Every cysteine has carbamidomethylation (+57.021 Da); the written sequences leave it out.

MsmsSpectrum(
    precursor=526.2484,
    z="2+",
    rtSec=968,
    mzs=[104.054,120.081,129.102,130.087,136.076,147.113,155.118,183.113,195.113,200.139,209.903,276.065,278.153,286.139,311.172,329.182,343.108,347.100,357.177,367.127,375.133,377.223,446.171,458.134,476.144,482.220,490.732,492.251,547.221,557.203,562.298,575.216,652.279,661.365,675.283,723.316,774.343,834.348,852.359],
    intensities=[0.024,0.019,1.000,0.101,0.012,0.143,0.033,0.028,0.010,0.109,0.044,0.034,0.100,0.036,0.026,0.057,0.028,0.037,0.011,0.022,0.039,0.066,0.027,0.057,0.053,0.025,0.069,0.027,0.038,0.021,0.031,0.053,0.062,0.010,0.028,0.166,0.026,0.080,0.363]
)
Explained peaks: 147.113 = y1 +K, 278.153 = y2 +M, 377.223 = y3 +V, 492.251 = y4 +D, 652.279 = y5 +C, 723.316 = y6 +A, 852.359 = y7 +E, 490.732 = y8²⁺ +K, 200.139 = b2 +AK, 329.182 = b3 +E, 675.283 = b6 +ACD, 774.343 = b7 +V, 129.102 = y1-H2O, 130.087 = y1-NH3, 834.348 = y7-H2O, 482.220 = y8-NH3²⁺, 183.113 = b2-NH3, 311.172 = b3-H2O, 276.065 = CD internal, 347.100 = ACD internal, 375.133 = CDV internal, 446.171 = ACDV internal, 476.144 = EACD internal, 104.054 = immonium M
First choice: AKEACDVMK (confidence 99%)
PTMs: only the fixed ones
Formula: C42H74N12O15S2
Calculated monoisotopic mass: 1050.4838 Da
Precursor error: -1.5 ppm
Explained intensity: 86%
Bond coverage: 8 of 8
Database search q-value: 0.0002
Protein: Acetyl-coenzyme A carboxylase carboxyl transferase subunit alpha (accA, Q187P7)
Residues: 238-246
Precursor neutral mass: 1050.482 Da
Order taken from the database: none

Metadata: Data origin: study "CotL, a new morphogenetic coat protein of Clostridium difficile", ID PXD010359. Taxon: Clostridioides difficile 630. Recorded for this sample: strain: 630; material: spores; extract: total spore proteins, urea 8 M. Peptides were generated by digestion with trypsin. The fragmentation method was HCD, and the measurements were made on Q Exactive HF.